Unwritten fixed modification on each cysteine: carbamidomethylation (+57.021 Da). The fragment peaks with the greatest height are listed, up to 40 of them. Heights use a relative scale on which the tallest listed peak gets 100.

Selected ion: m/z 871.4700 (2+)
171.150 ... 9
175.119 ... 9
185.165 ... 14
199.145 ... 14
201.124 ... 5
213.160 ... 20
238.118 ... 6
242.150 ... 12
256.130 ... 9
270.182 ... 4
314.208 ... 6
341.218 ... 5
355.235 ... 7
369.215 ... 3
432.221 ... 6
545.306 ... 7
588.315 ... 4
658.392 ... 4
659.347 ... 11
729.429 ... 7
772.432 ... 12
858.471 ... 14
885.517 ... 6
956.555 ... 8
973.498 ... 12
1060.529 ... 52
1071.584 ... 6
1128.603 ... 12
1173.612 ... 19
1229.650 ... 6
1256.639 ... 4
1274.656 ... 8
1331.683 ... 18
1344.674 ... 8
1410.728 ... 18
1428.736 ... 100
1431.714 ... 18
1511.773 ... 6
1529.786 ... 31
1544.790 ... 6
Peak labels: y1+ (175.119); a2+ (185.165); VT internal (201.124); b2+ (213.160); TPG-H2O internal (238.118); LQ internal (242.150); TPG internal (256.130); b3+ (314.208); LLQ internal (355.235); PGTI internal (369.215); y3+ (432.221); y4+ (545.306); y5+ (658.392); y6+ (729.429); y7+ (858.471); y8+ (973.498); y9+ (1060.529); y10+ (1173.612); y11+ (1274.656); y12+ (1331.683); y13-H2O+ (1410.728); y13+ (1428.736); y14-H2O+ (1511.773); y14+ (1529.786)
Candidates, best first:
  IVTPGTISDEALLQER (0.99)
Modifications: none; Elemental formula: C75H128N20O27; Mass error: -0.2 ppm; Intensity explained: 75%; Bonds covered: 13 of 15; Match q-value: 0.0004; Observed mass: 1740.925 Da

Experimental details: The biological source of the sample is Enterobacter cloacae. Sample details: strain: ATCC 23355; material: cell lysate; extract: streptavidin enrichment of click-labelled proteins. Enzyme: trypsin. MS used: Q Exactive Plus. Peaks come from MaxQuant's processed lists, in which most multiply charged fragments are given as 1+.